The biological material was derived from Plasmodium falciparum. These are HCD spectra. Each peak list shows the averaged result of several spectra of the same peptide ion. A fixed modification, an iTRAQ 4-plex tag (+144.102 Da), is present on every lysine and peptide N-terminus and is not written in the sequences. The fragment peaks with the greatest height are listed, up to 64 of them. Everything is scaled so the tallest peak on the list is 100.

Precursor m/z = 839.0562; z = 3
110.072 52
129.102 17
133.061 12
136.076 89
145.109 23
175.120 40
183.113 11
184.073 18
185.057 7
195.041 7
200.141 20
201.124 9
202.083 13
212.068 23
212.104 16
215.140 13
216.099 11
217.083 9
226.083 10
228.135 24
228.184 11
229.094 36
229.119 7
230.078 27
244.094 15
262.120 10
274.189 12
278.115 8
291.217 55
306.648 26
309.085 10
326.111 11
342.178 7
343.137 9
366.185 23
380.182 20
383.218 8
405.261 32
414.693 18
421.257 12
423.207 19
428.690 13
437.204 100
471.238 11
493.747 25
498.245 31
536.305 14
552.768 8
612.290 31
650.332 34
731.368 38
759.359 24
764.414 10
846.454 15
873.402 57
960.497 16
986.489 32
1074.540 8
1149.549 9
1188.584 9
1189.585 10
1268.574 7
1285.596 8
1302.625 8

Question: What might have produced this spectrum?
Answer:
1) THDNFNLYNNNNM[Oxidation]LDNFVR	near certain

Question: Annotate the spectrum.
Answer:
| m/z | ion |
|---|---|
| 175.12 | y(1) |
| 274.19 | y(2) |
| 421.26 | y(3) |
| 650.33 | y(5) |
| 383.22 | b(2) |
| 498.25 | b(3) |
| 612.29 | b(4) |
| 306.65 | b(4)++ |
| 759.36 | b(5) |
| 380.18 | b(5)++ |
| 873.40 | b(6) |
| 437.20 | b(6)++ |
| 986.49 | b(7) |
| 493.75 | b(7)++ |
| 1149.55 | b(8) |
| 846.45 | y(7)-CH4SO |
| 960.50 | y(8)-CH4SO |
| 1074.54 | y(9)-CH4SO |
| 1188.58 | y(10)-CH4SO |
| 1302.63 | y(11)-CH4SO |
| 428.69 | b(6)-NH3++ |
| 731.37 | a(5) |
| 200.14 | internal-NL-CO |
| 201.12 | internal-LD-CO |
| 202.08 | internal-DN-CO |
| 228.14 | internal-NL |
| 229.09 | internal-NN |
| 229.12 | internal-LD |
| 230.08 | internal-DN |
| 262.12 | internal-NF |
| 278.12 | internal-YN |
| 343.14 | internal-NNN |
| 110.07 | immonium H |
| 136.08 | immonium Y |
| 145.11 | tag ion |
| 1189.59 | y(10)-CH4SO isotope |

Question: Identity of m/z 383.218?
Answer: The peak at m/z 383.218 belongs to b(2), i.e. the first 2 residues (TH), charge 1+.

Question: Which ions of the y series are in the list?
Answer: y1, y2, y3 and y5.